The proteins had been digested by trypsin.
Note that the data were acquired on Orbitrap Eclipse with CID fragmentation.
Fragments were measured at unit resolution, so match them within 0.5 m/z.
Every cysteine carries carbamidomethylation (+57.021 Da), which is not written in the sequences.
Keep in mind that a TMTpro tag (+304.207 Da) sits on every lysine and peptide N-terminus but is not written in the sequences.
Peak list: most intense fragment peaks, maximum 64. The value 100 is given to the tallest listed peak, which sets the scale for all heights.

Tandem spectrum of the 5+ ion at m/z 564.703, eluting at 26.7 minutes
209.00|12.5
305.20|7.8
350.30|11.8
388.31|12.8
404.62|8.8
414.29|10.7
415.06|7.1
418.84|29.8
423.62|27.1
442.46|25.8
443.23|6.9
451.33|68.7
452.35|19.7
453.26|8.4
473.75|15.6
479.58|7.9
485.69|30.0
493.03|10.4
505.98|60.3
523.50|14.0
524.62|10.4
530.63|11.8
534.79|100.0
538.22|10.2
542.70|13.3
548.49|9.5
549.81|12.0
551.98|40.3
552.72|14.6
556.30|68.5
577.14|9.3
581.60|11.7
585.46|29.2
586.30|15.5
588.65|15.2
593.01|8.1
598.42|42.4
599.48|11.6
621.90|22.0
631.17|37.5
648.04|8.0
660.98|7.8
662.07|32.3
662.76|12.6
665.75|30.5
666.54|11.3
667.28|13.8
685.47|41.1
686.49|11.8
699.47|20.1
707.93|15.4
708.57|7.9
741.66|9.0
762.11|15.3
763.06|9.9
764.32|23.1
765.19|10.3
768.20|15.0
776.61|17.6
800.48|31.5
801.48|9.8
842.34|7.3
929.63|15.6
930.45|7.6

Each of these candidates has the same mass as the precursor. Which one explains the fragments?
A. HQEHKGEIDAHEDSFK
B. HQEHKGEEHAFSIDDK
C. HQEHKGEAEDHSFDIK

Option A, HQEHKGEIDAHEDSFK. A count of matched b and y ions gives 19 for A, 12 for B and 14 for C.

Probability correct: 0.99
Ion assignments:
ion	m/z
y1	451.33
y2	598.42
y3	685.47
b11³⁺	631.17
y12³⁺	662.07
y4	800.48
b4²⁺	418.84
b1	442.46
b3	699.47
y1 13C	452.35
y11²⁺	776.61
y5	929.63
b3²⁺	350.30
y3 13C	686.49
y2 13C	599.48
a1	414.29
y4 13C	801.48
y5 13C	930.45
b9²⁺	842.34